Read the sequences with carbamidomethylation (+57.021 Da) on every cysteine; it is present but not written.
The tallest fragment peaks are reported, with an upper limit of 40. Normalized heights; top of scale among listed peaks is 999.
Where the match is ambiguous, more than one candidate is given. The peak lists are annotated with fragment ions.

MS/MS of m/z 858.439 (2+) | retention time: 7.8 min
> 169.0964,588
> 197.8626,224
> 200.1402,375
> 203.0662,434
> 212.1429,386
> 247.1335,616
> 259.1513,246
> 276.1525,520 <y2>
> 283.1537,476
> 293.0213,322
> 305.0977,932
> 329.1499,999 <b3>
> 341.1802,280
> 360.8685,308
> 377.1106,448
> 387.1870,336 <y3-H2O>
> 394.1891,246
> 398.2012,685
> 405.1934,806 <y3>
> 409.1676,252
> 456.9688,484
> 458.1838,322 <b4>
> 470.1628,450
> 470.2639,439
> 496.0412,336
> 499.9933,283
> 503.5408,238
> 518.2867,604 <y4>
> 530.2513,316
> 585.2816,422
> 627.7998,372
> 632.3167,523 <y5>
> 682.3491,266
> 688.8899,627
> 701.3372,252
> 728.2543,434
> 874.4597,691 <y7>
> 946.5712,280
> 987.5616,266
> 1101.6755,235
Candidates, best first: {"VNDEGTLLLENLEEK": 0.98}
Modifications: none | Formula: C73H122N18O29 | Calculated monoisotopic mass: 1714.8625 Da | Backbone bonds with an ion: 7 of 14 | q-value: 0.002 | Measured neutral mass: 1714.863 Da

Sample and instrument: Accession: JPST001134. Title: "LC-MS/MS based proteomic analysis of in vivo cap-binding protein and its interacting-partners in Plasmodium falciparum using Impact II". Material from Plasmodium falciparum 3D7 was analysed. Sample conditions: strain: 3D7. Digestion enzyme: trypsin. Measured on impact II.